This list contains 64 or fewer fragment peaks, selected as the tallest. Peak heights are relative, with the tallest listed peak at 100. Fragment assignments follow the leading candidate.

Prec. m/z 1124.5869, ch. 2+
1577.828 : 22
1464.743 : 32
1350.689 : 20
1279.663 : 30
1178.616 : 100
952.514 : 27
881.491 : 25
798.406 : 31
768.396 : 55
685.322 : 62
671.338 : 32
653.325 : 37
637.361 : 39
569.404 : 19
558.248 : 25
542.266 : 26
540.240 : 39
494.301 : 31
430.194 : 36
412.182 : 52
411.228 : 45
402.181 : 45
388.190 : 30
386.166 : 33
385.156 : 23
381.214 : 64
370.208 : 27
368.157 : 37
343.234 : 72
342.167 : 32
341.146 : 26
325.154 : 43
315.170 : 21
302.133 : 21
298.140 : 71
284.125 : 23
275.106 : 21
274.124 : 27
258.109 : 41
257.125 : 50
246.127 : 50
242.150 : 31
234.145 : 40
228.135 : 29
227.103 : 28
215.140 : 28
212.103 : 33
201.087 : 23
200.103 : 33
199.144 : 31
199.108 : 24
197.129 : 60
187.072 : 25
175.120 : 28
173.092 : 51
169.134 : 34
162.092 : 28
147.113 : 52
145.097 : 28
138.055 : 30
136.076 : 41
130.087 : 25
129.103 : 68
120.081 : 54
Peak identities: y(1) +K = 147.113 | y(2) +S = 234.145 | y(3) +F = 381.214 | y(4) +I = 494.301 | y(5) +E[+14.0157] = 637.361 | y(6) +M = 768.396 | y(8) +AL = 952.514 | y(10) +PE = 1178.616 | y(11) +T = 1279.663 | y(12) +A = 1350.689 | y(13) +N = 1464.743 | y(14) +L = 1577.828 | b(2) +TA = 173.092 | b(3) +E = 302.133 | b(5) +GA = 430.194 | b(6) +Q = 558.248 | b(7) +L = 671.338 | y(1)-H2O = 129.103 | y(1)-NH3 = 130.087 | b(3)-H2O = 284.125 | b(4)-H2O = 341.146 | b(5)-H2O = 412.182 | b(6)-H2O = 540.240 | b(7)-H2O = 653.325 | a(2) = 145.097 | internal-EG = 187.072 | internal-TP = 199.108 | internal-AQ = 200.103 | internal-AE = 201.087 | internal-PE = 227.103 | internal-LN = 228.135 | internal-QL = 242.150 | internal-GAQ = 257.125 | internal-AEG = 258.109 | internal-ME[+14.0157] = 275.106 | internal-PEA = 298.140 | internal-GAQL = 370.208 | internal-EGAQ = 386.166 | internal-LME[+14.0157] = 388.190 | internal-PEAL = 411.228 | internal-PEALM = 542.266 | internal-PEALME[+14.0157] = 685.322 | imm. F = 120.081
Matches:
* TAEGAQLLNATPEALME[+14.0157]IFSK - 0.90
Molecular formula: C99H162N24O33S
Precursor error: +6.0 ppm
Source protein: peptidylprolyl isomerase (TDE_1658, Q73M52)
Location: 246-266

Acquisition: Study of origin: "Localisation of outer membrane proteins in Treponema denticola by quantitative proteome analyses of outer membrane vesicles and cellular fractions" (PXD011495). Taxonomy: Treponema denticola ATCC 35405. Sample conditions: strain: ATCC 35405. Digestion: trypsin. Measured on Q Exactive (HCD).